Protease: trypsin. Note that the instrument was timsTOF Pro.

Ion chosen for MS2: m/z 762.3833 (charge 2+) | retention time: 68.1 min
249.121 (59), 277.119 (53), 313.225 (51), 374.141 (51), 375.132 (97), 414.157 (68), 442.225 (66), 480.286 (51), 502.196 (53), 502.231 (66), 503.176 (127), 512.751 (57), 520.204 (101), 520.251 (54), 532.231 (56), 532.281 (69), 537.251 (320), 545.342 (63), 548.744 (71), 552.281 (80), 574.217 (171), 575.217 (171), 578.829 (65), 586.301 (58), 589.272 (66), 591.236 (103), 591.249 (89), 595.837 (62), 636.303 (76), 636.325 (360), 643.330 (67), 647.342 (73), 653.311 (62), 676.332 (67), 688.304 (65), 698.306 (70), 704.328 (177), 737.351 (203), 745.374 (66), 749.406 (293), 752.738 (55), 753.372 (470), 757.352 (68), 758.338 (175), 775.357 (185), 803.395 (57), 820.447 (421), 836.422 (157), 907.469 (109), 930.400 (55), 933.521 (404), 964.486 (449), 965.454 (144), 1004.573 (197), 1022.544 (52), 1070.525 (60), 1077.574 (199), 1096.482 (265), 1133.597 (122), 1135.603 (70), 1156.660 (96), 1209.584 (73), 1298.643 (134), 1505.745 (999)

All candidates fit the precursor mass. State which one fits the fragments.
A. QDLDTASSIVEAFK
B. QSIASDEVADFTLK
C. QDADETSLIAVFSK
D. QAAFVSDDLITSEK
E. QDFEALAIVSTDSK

It is E, QDFEALAIVSTDSK.

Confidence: very strong
Annotation:
y5+ 537.251
y6+ 636.325
y7+ 749.406
y8+ 820.447
y9+ 933.521
y10+ 1004.573
y11+ 1133.597
b4+ 520.204
b5+ 591.236
b6+ 704.328
b7+ 775.357
b3-NH3+ 374.141
b4-H2O+ 502.196
b4-NH3+ 503.176
b5-NH3+ 574.217
b7-H2O+ 757.352
b7-NH3+ 758.338
a6+ 676.332
prec-H2O++ 753.372
int(FE) 277.119
Probably mixed in: GHLDNISNNMLIGAVNAYNQK, 3+, precursor 762.72. Ions: y4+ 552.281, y7+ 836.422, y8+ 907.469, y9+ 964.486, y10+ 1077.574, b10+ 1096.482